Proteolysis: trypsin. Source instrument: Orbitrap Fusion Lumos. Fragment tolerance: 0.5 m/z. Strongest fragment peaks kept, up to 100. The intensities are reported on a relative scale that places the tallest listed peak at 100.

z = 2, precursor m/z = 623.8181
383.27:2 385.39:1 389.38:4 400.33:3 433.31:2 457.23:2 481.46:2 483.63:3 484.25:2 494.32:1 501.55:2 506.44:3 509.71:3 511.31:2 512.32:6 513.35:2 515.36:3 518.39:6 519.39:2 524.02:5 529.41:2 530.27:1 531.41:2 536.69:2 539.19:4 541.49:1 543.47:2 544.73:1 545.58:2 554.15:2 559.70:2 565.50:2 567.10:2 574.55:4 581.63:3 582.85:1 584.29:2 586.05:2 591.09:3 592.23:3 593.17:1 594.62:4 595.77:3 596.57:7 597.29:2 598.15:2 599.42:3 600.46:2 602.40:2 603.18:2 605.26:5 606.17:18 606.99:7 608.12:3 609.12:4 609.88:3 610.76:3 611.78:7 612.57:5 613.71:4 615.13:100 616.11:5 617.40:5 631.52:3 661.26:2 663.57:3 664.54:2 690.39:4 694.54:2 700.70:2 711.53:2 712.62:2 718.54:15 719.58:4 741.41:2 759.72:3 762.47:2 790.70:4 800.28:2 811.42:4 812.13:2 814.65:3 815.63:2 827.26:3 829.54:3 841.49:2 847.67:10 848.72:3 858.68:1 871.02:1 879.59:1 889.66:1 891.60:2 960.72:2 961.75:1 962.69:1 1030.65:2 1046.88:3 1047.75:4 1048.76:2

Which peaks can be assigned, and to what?
389.38: y(3), 518.39: y(4), 631.52: y(5), 718.54: y(6), 847.67: y(7), 1047.75: y(9), 400.33: b(4), 829.54: y(7)-18, 383.27: b(4)-17, 599.42: b(6)-17, 711.53: b(7)-18, 841.49: b(8)-17, 615.13: prec-18(2+), 519.39: y(4) isotope, 719.58: y(6) isotope, 848.72: y(7) isotope, 1048.76: y(9) isotope

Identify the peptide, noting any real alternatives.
{"QASLESLENQK": 0.99}

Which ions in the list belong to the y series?
y3, y4, y5, y6, y7 and y9.

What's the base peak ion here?
The identity of the m/z 615.13 peak is prec-18(2+): the whole peptide after loss of water.

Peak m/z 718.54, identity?
m/z 718.54 is y(6): the last 6 residues (SLENQK), charge 1+.

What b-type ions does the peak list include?
b4.